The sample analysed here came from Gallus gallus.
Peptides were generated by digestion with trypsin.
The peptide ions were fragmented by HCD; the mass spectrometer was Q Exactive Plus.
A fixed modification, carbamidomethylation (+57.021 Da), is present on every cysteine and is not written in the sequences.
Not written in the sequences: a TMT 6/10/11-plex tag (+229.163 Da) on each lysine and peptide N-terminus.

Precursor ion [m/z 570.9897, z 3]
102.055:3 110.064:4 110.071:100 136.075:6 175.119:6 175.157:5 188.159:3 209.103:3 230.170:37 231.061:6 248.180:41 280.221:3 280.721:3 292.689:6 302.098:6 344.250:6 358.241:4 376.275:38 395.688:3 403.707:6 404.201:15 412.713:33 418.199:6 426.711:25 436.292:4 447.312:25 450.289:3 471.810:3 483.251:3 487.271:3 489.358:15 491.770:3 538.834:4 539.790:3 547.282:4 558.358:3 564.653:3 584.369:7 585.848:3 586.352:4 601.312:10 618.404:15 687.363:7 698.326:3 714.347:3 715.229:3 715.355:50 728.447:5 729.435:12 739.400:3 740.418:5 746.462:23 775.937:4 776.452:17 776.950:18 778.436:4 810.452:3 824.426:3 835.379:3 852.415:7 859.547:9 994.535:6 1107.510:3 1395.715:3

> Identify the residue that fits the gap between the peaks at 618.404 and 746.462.
Spacing 128.058 -> glutamine (Q), residue mass 128.059.

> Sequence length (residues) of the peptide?
The peptide has 10 residues.

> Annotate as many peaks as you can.
  376.28 y1
  489.36 y2
  618.40 y3
  746.46 y4
  859.55 y5
  487.27 b2
  601.31 b3
  715.36 b4
  852.42 b5
  426.71 b5^2
  483.25 b6^2
  547.28 b7^2
  728.45 y4-H2O
  729.44 y4-NH3
  698.33 b4-NH3
  835.38 b5-NH3
  418.20 b5-NH3^2
  687.36 a4
  102.06 imm. E
  110.07 imm. H
  230.17 cleaved tag

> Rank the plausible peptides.
  QENNHLQEIK: secure, 99%

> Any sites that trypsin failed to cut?
The peptide contains none.

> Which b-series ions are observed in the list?
b2, b3, b4, b5, b6 and b7.